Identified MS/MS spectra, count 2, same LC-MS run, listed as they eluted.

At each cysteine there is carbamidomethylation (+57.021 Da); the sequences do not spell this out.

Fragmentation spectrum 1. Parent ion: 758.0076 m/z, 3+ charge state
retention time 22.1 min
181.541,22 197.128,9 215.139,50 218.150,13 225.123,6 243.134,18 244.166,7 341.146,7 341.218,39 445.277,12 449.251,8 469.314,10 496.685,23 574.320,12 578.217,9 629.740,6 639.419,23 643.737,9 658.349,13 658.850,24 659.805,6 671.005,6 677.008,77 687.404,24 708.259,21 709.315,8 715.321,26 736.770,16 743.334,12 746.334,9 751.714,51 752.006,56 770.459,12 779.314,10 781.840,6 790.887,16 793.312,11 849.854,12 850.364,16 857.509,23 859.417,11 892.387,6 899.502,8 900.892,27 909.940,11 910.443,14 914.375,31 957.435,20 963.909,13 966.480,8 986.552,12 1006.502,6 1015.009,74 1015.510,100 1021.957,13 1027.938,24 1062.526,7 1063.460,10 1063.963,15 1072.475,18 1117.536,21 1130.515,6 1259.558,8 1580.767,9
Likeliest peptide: GATELTHEDYMEGILEVQAK with a calcium ion in place of two protons (+37.947 Da); the site is not settled
Certainty: 0.90
Interpreted peaks: 218.150 -> y2; 341.146 -> b4-H2O; 445.277 -> y4; 496.685 -> b9²⁺; 574.320 -> y5; 578.217 -> b10²⁺; 643.737 -> b11²⁺; 687.404 -> y6; 708.259 -> b12²⁺; 715.321 -> y18³⁺; 736.770 -> b13²⁺; 752.006 -> parent-H2O³⁺; 781.840 -> y13²⁺; 793.312 -> b14²⁺; 849.854 -> b15²⁺; 850.364 -> y14²⁺; 857.509 -> y8; 892.387 -> y15-NH3²⁺; 900.892 -> y15²⁺; 914.375 -> b16²⁺; 957.435 -> y16²⁺; 963.909 -> b17²⁺; 986.552 -> y9; 1021.957 -> y17²⁺; 1027.938 -> b18²⁺; 1063.460 -> b19²⁺; 1063.963 -> y18-NH3²⁺; 1072.475 -> y18²⁺

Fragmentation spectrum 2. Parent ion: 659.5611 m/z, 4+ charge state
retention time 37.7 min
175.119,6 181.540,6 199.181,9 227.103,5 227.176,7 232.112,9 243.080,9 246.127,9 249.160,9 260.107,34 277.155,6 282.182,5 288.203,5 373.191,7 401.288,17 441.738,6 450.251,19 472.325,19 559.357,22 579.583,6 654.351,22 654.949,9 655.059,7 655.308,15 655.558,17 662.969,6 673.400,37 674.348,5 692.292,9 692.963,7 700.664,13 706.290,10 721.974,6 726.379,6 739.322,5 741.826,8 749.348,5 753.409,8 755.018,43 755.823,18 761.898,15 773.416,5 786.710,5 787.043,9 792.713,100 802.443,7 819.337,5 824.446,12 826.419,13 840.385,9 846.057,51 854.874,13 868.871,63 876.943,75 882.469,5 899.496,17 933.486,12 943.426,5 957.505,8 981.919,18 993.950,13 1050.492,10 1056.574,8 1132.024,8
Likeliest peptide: VCLYLTSCVNYVPEPENSALLR + a calcium ion in place of two protons (+37.947 Da) (site open)
Certainty: 0.90
Interpreted peaks: 175.119 -> y1; 232.112 -> a2; 260.107 -> b2; 288.203 -> y2; 373.191 -> b3; 401.288 -> y3; 441.738 -> y8-NH3²⁺; 450.251 -> y8²⁺; 472.325 -> y4; 559.357 -> y5; 655.059 -> parent-H2O⁴⁺; 655.308 -> parent-NH3⁴⁺; 655.558 -> parent-NH3⁴⁺ iso1; 673.400 -> y6; 802.443 -> y7; 882.469 -> y8-NH3; 899.496 -> y8; 943.426 -> y16²⁺; 993.950 -> y17²⁺; 1050.492 -> y18²⁺; 1132.024 -> y19²⁺

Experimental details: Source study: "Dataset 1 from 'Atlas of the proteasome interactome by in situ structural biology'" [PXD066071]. Organism of origin: Homo sapiens. Cells crosslinked with SDA and UV, streptavidin pull-down, TEV elution, digestion; peptides fractionated by size exclusion (Superdex 30) then SCX; Orbitrap Eclipse, BoxCar acquisition, optional FAIMS. Sample conditions: treatment: in situ SDA crosslinking with UV; fraction: SEC fraction 6. The proteins were cleaved with trypsin. Which instrument? Orbitrap Eclipse.